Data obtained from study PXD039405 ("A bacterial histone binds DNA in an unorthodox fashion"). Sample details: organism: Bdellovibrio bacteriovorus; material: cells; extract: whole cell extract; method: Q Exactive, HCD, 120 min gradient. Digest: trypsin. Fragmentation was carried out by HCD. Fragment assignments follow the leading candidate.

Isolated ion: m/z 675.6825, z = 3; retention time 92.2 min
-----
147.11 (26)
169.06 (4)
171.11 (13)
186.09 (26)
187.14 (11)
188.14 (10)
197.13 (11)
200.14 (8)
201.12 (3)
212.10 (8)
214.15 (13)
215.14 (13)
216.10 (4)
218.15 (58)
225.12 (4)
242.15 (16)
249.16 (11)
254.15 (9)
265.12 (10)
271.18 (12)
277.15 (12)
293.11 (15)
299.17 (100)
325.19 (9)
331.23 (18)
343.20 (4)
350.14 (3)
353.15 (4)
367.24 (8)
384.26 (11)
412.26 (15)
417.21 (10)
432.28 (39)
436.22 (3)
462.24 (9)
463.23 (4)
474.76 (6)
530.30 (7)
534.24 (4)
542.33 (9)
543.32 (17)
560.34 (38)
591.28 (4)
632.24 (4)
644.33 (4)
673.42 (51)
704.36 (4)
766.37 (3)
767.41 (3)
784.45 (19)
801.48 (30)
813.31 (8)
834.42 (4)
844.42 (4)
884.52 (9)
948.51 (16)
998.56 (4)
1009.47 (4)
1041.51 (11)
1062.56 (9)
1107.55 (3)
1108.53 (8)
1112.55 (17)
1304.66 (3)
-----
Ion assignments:
299.17  b3+
218.15  y2+
673.42  y6+
432.28  y4+
560.34  y5+
801.48  y7+
147.11  y1+
186.09  int(GQ)
784.45  y7-NH3+
331.23  y3+
543.32  y5-NH3+
242.15  int(QI)
948.51  y8+
412.26  b4+
293.11  int(YE)
215.14  int(TI)
171.11  b2+
214.15  int(QI-CO)
277.15  int(IY)
271.18  a3+
384.26  a4+
187.14  int(TI-CO)
249.16  int(IY-CO)
197.13  int(TI-H2O)
265.12  int(YE-CO)
462.24  int(GQIY)
884.52  y8-CH4SO+
542.33  y5-H2O+
1062.56  y9+
325.19  int(LQT-H2O)
200.14  y2-H2O+
474.76  y8++
343.20  int(LQT)
216.10  int(TN)
998.56  y9-CH4SO+
704.36  b6+
844.42  b8-H2O+
201.12  y2-NH3+
350.14  int(YEG)
1304.66  y12-NH3+
First choice: IGQIYEGTTNM[Oxidation]QLQTIAK
Est. probability: 99%
Molecular formula: C87H145N23O30S
Calculated mass: 2024.0248 Da
Error: +0.4 ppm
Matched intensity: 82%
Precursor neutral mass: 2024.026 Da